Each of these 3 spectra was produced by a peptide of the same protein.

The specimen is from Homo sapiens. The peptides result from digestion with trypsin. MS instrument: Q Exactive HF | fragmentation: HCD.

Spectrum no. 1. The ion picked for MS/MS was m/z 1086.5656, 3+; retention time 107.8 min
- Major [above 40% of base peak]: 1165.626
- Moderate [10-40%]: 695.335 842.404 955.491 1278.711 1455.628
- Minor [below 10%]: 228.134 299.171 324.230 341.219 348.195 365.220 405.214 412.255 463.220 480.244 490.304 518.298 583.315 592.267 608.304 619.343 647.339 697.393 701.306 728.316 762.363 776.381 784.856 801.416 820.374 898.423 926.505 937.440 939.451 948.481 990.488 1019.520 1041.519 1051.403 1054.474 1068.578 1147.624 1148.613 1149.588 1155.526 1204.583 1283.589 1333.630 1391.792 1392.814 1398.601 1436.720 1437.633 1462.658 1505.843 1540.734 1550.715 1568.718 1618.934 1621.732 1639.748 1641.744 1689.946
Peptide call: ALYGLEEYDTQDGIAINLLPLLFSQDFAK
Reliability: 0.99
Ion assignments:
365.220: y3
480.244: y4
608.304: y5
695.335: y6
842.404: y7
955.491: y8
1068.578: y9
1165.626: y10
583.315: y10++
1278.711: y11
1391.792: y12
1505.843: y13
1618.934: y14
1689.946: y15
348.195: b3
405.214: b4
518.298: b5
647.339: b6
776.381: b7
939.451: b8
1054.474: b9
1155.526: b10
1283.589: b11
1398.601: b12
1455.628: b13
1568.718: b14
1639.748: b15
463.220: y4-NH3
1147.624: y10-H2O
1148.613: y10-NH3
1437.633: b13-H2O
1550.715: b14-H2O
1621.732: b15-H2O
490.304: a5
619.343: a6
228.134: IN internal
299.171: AIN internal
324.230: LLP internal
341.219: INL internal
412.255: IAIN internal

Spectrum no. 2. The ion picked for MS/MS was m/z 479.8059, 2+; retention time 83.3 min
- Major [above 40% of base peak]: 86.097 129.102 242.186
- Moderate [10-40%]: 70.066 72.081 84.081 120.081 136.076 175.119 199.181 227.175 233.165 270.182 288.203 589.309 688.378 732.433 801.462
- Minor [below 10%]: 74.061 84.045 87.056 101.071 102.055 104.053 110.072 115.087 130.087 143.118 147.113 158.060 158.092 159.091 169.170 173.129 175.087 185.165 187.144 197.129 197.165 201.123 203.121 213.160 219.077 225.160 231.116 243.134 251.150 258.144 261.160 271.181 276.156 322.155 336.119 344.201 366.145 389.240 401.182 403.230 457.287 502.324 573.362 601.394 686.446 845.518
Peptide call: LLMVILEK
Reliability: 0.99
Ion assignments:
147.113: y1
276.156: y2
389.240: y3
502.324: y4
601.394: y5
732.433: y6
845.518: y7
227.175: b2
457.287: b4
129.102: y1-H2O
130.087: y1-NH3
258.144: y2-H2O
199.181: a2
344.201: LMV internal
72.081: imm V
84.045: imm E-H2O
84.081: imm K-NH3
86.097: imm L/I
102.055: imm E
104.053: imm M

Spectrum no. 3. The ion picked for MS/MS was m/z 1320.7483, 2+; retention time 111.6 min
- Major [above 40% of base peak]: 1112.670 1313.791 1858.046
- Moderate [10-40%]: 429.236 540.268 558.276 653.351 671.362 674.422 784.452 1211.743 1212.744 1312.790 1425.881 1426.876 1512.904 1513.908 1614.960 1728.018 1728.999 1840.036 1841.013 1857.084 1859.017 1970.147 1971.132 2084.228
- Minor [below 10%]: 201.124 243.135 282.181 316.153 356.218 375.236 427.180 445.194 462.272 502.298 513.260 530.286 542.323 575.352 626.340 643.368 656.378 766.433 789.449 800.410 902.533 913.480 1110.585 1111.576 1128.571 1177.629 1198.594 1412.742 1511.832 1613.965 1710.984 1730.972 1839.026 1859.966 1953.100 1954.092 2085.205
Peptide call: ELSDLLIENTSLTVPILDVLSSLR
Reliability: 0.99
Ion assignments:
375.236: y3
462.272: y4
575.352: y5
674.422: y6
789.449: y7
902.533: y8
1112.670: y10
1211.743: y11
1312.790: y12
1425.881: y13
1512.904: y14
1613.965: y15
243.135: b2
445.194: b4
558.276: b5
671.362: b6
784.452: b7
913.480: b8
1128.571: b10
1710.984: y16-NH3
1839.026: y17-H2O
1953.100: y18-NH3
427.180: b4-H2O
540.268: b5-H2O
653.351: b6-H2O
766.433: b7-H2O
1198.594: b11-NH3
530.286: a5
643.368: a6
201.124: LS internal
316.153: LSD internal
356.218: LIE internal
429.236: LSDL internal
1212.744: y11 iso1
1313.791: y12 iso1
1426.876: y13 iso1
1513.908: y14 iso1
1954.092: y18-NH3 iso1

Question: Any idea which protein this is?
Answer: Fanconi anemia group D2 protein (FANCD2, Q9BXW9).

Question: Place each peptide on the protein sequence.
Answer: ELSDLLIENTSLTVPILDVLSSLR (230-253), ALYGLEEYDTQDGIAINLLPLLFSQDFAK (682-710), LLMVILEK (1137-1144).

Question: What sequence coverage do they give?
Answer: 4% of the sequence (61 out of 1451 residues).